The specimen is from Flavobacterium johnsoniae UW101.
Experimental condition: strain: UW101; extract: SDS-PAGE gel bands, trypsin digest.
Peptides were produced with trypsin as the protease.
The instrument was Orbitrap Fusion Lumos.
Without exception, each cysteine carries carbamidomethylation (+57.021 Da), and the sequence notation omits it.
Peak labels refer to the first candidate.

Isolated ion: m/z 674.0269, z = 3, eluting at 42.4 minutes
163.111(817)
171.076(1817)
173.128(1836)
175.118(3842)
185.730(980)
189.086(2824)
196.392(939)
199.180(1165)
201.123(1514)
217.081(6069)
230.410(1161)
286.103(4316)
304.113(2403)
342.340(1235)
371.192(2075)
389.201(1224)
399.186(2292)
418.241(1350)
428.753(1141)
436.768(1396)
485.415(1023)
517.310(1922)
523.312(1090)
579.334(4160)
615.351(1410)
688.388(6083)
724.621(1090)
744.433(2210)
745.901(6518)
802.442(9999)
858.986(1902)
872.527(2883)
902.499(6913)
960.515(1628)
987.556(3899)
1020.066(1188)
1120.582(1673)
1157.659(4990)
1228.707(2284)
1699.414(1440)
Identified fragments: 175.118 = y1 +R, 418.241 = y3 +KD, 517.310 = y4 +V, 744.433 = y6 +NI, 872.527 = y7 +K, 436.768 = y7 2+, 987.556 = y8 +D, 1157.659 = y10 +GL, 579.334 = y10 2+, 1228.707 = y11 +A, 688.388 = y12 2+ +F, 745.901 = y13 2+ +D, 802.442 = y14 2+ +L, 858.986 = y15 2+ +L, 902.499 = y16 2+ +S, 217.081 = b2 +TD, 304.113 = b3 +S, 286.103 = b3-H2O, 399.186 = b4-H2O, 189.086 = a2, 173.128 = SL-CO internal, 201.123 = SL internal
Peptide: TDSLLDFAGLDKNIVKDR (confidence 0.99)
Modifications: none; Theoretical neutral mass: 2019.0637 Da; Mass error: -2.4 ppm; Explained intensity: 78%; Bonds covered: 13 of 17; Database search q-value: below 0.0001; From protein: Uncharacterized protein (Fjoh_4324, A5FBU3); Measured neutral mass: 2019.059 Da